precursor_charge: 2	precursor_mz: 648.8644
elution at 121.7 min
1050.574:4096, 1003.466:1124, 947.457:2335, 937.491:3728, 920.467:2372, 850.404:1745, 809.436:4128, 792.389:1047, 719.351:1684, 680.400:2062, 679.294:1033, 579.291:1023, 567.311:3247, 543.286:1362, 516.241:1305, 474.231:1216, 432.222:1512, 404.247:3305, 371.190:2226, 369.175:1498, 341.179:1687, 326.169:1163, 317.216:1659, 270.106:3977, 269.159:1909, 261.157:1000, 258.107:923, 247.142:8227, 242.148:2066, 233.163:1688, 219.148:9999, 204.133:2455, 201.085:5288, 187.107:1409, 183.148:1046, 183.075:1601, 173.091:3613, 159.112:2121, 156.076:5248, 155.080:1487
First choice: VFLQEIYSLGK (0.99)
Formula: C62H97N13O17 | Theoretical neutral mass: 1295.7125 Da | Explained intensity: 54% | Measured neutral mass: 1295.714 Da | Order taken from the database: V1-F2, G10-K11
Ion assignments: 204.133: y2; 317.216: y3; 404.247: y4; 567.311: y5; 680.400: y6; 809.436: y7; 937.491: y8; 1050.574: y9; 247.142: b2; 187.107: y2-NH3; 920.467: y8-NH3; 219.148: a2; 233.163: internal FL-CO; 242.148: internal LQ; 258.107: internal QE; 261.157: internal FL; 371.190: internal LQE

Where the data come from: Protease used: trypsin. These spectra were measured on Q Exactive.